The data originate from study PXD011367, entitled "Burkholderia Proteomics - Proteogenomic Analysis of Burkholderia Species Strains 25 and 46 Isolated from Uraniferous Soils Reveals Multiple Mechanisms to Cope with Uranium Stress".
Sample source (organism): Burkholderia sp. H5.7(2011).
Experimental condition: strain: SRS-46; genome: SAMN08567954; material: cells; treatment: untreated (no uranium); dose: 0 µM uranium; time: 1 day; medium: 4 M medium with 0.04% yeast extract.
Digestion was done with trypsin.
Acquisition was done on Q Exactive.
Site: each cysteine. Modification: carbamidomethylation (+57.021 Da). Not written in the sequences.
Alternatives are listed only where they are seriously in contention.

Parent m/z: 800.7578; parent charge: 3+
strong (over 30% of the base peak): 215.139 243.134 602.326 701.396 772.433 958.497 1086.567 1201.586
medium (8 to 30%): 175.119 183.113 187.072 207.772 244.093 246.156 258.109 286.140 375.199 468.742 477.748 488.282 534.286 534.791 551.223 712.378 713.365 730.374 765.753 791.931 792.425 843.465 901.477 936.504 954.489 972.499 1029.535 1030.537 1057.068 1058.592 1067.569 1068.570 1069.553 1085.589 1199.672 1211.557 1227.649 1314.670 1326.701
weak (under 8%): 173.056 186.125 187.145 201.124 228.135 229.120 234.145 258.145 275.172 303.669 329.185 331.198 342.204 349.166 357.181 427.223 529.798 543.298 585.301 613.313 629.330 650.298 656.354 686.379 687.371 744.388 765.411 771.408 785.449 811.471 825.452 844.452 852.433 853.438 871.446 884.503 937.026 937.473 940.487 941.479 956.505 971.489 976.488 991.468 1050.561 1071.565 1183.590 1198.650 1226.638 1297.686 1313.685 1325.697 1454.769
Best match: IEVGKENTTIIDGAGEAVNIEAR as its M+1 isotope, 90%
Modified residues: none
Share of listed intensity explained: 69%
Precursor neutral mass: 2399.252 Da (M+1 peak)
Residues the ladder does not order: I1-E2, G4-E6, N7-T8
Assigned peaks:
int. DG: 173.056
y1: 175.119
int. GK: 186.125
int. GE: 187.072
int. EV-CO: 201.124
a2: 215.139
int. NI: 228.135
int. EV: 229.120
b2: 243.134
int. EN: 244.093
y2: 246.156
int. AGE: 258.109
int. KE: 258.145
int. EVG: 286.140
b3: 342.204
y3: 375.199
b8-H2O^2: 427.223
b9-H2O^2: 477.748
y4: 488.282
b10-H2O^2: 534.286
b10-NH3^2: 534.791
b10^2: 543.298
y5-NH3: 585.301
y5: 602.326
b6: 656.354
y6: 701.396
b14-H2O^2: 712.378
y7: 772.433
b8-H2O: 853.438
b8: 871.446
y8: 901.477
y9-H2O: 940.487
y9-NH3: 941.479
b9-H2O: 954.489
y9: 958.497
b9: 972.499
y10: 1029.535
y10 isotope: 1030.537
b10-H2O: 1067.569
b10-NH3: 1068.570
b10: 1085.589
y11: 1086.567
y12-H2O: 1183.590
b11: 1198.650
y12: 1201.586
b12: 1313.685
y13: 1314.670